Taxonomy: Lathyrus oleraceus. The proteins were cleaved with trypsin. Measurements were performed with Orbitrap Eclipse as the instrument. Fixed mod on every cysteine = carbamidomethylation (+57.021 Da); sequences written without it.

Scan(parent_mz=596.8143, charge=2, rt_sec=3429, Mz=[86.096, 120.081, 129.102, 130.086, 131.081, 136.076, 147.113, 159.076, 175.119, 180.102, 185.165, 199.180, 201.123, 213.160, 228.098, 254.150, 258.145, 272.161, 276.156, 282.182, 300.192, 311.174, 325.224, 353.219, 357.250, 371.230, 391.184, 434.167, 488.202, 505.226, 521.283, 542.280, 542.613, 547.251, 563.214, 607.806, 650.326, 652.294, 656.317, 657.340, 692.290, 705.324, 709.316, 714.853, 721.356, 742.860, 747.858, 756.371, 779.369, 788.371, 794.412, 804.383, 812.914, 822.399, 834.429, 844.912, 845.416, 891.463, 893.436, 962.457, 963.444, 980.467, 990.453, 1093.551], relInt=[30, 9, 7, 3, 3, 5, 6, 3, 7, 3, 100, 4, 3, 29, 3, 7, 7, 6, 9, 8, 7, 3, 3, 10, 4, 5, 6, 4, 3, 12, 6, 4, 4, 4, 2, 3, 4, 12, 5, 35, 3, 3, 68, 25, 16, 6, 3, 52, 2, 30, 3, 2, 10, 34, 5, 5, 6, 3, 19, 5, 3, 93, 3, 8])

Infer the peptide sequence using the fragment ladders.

Precursor record: m/z 596.8143 | charge 2+ | neutral mass 1191.614 Da.

Starting from water plus a proton (19.018), the y series reads from the C-terminus:
y1 147.113: +128.095 = K
y2 276.156: +129.043 = E
y3 391.184: +115.028 = D
y4 505.226: +114.042 = N
y5 652.294: +147.068 = F
y6 709.316: +57.022 = G
y7 822.399: +113.083 = L/I
y8 893.436: +71.037 = A
y9 980.467: +87.031 = S
y10 1093.551: +113.084 = L/I
Delta (MH+ - last y): 99.07 = V

The b series goes from the N-terminus, and its starting value is a proton (1.007):
b2 213.160: +212.153 = maybe L/I + V; order not shown
b3 300.192: +87.032 = S
b4 371.230: +71.038 = A

The matching sequence is VLSALGFNDEK, which has a calculated mass of 1191.614 Da. The mass differences alone cannot distinguish L from I.

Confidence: firm
Identified fragments: 147.113 (y1 +K), 276.156 (y2 +E), 391.184 (y3 +D), 505.226 (y4 +N), 652.294 (y5 +F), 709.316 (y6 +G), 822.399 (y7 +L), 893.436 (y8 +A), 980.467 (y9 +S), 1093.551 (y10 +L), 213.160 (b2 +VL), 300.192 (b3 +S), 371.230 (b4 +A), 129.102 (y1-H2O), 130.086 (y1-NH3), 258.145 (y2-H2O), 488.202 (y4-NH3), 692.290 (y6-NH3), 804.383 (y7-H2O), 962.457 (y9-H2O), 963.444 (y9-NH3), 282.182 (b3-H2O), 353.219 (b4-H2O), 185.165 (a2), 131.081 (internal SA-CO), 159.076 (internal SA), 201.123 (internal LS), 254.150 (internal LSA-H2O), 272.161 (internal LSA), 434.167 (internal GFND), 86.096 (Imm-L/I), 120.081 (Imm-F)